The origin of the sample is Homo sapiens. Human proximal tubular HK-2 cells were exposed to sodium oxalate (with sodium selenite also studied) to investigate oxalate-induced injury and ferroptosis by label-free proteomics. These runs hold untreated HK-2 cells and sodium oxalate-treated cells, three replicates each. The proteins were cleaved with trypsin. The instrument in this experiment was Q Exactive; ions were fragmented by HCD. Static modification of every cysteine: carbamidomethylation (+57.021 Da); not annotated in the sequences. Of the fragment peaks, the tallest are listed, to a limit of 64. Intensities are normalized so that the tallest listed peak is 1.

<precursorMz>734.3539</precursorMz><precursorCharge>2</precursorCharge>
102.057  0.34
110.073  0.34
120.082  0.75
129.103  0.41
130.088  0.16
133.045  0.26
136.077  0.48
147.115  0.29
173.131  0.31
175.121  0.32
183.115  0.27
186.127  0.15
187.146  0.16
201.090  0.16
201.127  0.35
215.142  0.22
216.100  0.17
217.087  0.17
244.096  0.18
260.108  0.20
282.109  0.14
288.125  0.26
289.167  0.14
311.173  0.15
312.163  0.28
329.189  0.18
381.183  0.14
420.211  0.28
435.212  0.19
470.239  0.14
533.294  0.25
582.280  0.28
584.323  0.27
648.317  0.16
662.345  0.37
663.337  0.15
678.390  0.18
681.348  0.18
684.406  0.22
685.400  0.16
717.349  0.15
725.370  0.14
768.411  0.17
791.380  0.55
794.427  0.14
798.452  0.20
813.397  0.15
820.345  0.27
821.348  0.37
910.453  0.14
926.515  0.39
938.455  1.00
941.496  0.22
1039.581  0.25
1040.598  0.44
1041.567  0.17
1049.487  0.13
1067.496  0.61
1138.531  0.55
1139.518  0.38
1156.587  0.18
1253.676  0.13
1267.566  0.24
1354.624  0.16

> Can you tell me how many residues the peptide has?
It has 12 residues.

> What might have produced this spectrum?
LSEAEFEEIMNR
Probability: 0.99

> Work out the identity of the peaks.
* 175.12 = y1
* 289.17 = y2
* 420.21 = y3
* 533.29 = y4
* 662.35 = y5
* 791.38 = y6
* 938.46 = y7
* 1067.50 = y8
* 1138.53 = y9
* 1267.57 = y10
* 1354.62 = y11
* 201.13 = b2
* 1049.49 = y8-18
* 183.12 = b2-18
* 312.16 = b3-18
* 173.13 = a2
* 288.13 = int SEA
* 102.06 = immonium E
* 120.08 = immonium F

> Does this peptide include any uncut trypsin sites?
None.

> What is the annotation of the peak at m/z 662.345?
Peak at m/z 662.345, assigned y5: the last 5 residues (EIMNR), charge 1+.

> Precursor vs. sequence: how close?
m/z (calc) = 734.3428; error = +15.0 ppm.